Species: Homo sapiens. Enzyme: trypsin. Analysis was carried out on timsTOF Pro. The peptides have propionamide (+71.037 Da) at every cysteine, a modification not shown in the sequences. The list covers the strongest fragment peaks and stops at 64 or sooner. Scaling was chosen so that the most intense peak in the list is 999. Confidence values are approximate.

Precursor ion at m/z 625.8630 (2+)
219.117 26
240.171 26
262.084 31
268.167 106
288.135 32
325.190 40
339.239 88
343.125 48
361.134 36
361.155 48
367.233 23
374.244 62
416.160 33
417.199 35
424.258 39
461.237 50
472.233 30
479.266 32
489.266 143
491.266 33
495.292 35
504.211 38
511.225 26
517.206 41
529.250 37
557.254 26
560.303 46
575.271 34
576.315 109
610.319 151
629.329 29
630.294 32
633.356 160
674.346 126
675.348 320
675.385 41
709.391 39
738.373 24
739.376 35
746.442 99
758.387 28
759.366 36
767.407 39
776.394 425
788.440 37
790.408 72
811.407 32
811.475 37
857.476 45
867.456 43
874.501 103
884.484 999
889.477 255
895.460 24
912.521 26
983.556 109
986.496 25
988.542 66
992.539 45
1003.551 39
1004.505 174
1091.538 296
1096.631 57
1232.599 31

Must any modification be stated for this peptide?
No reportable modification.

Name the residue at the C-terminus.
It is lysine (K).

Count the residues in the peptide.
Number of residues: 12.

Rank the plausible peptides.
GPIVPLNVADQK (secure, 99%)

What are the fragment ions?
240.171 = a3, 268.167 = b3, 339.239 = a4, 367.233 = b4, 424.258 = int. VPLN, 461.237 = y4, 495.292 = int. PLNVA, 560.303 = y5, 610.319 = int. PLNVAD, 674.346 = y6, 867.456 = y8-NH3, 884.484 = y8, 983.556 = y9, 1096.631 = y10

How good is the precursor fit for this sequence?
Since the calculated m/z is 625.8588, the error works out to +6.7 ppm.